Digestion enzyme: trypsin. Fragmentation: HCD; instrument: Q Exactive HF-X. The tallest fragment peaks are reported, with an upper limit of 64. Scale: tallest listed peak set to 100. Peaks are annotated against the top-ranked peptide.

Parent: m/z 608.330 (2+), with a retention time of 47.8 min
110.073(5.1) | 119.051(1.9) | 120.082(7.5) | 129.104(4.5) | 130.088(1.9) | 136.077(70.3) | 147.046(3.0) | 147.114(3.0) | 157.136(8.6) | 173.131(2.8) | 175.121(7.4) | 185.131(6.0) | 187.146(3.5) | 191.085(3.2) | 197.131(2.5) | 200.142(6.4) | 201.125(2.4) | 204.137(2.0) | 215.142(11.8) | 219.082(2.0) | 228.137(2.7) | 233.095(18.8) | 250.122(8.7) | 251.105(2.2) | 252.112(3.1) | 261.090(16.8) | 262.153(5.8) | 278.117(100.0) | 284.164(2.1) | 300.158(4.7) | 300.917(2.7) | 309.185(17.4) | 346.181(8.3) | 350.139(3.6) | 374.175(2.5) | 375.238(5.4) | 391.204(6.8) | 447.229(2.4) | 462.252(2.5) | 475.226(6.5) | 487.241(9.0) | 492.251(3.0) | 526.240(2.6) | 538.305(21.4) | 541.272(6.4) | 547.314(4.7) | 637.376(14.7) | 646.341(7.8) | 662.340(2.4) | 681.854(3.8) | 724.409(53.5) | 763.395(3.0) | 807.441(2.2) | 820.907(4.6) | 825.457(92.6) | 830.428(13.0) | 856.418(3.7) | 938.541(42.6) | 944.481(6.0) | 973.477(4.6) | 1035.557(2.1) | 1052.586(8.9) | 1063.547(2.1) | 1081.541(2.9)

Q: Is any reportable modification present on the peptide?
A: No, there is none to report.

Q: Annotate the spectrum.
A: y1 +R = 175.121; y2 +S = 262.153; y3 +L = 375.238; y4 +Y = 538.305; y5 +V = 637.376; y6 +S = 724.409; y7 +T = 825.457; y8 +I = 938.541; y9 +N = 1052.586; b2 +YN = 278.117; b3 +I = 391.204; b4 +T = 492.251; y7-H2O = 807.441; y9-NH3 = 1035.557; b2-NH3 = 261.090; b3-NH3 = 374.175; b4-NH3 = 475.226; a2 = 250.122; int. LS-CO = 173.131; int. IT-CO = 187.146; int. IT-H2O = 197.131; int. NI-CO = 200.142; int. LS = 201.125; int. IT = 215.142; int. NI = 228.137; Imm-Y = 136.077

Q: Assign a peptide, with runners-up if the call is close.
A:
1. YNITSVYLSR: very high, 99%

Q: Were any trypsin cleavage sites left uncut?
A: No missed sites.